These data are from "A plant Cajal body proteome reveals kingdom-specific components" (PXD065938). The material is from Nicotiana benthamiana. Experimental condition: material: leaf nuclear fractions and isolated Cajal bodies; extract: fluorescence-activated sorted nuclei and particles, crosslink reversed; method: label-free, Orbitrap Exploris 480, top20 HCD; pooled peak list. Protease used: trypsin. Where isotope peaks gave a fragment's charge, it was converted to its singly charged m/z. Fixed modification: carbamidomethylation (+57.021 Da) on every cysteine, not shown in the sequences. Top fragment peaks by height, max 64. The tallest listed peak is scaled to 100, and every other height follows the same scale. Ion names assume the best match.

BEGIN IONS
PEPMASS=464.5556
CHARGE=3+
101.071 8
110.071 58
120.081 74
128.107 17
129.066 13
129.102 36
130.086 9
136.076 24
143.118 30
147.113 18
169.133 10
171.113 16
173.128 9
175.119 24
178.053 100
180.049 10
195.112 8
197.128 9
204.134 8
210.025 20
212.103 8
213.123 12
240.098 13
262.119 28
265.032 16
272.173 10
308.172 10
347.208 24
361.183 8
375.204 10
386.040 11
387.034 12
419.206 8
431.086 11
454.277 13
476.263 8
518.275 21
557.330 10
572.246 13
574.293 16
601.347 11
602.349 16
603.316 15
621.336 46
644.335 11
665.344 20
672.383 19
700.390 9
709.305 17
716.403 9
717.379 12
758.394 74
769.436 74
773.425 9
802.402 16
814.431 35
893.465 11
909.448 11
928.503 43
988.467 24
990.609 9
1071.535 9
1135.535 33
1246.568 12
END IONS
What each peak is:
y1 +R: 175.119
y2 +P: 272.173
y3 +M[Oxidation]: 419.206
y4 +V: 518.275
y5 +F: 665.344
y6 +H: 802.402
y8 +AD: 988.467
y9 +F: 1135.535
y4-CH4SO: 454.277
y5-CH4SO: 601.347
y9-CH4SO: 1071.535
y10-NH3: 1246.568
b2-NH3: 240.098
b5-H2O: 572.246
b6-H2O: 709.305
a1: 101.071
imm. H: 110.071
imm. F: 120.081
Peptide call: QQFADHFVM[Oxidation]PR
Confidence in the match: 0.99
Alternative assignments: none
Mods: oxidation on M9; Intensity explained: 29%; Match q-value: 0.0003; Observed mass: 1390.645 Da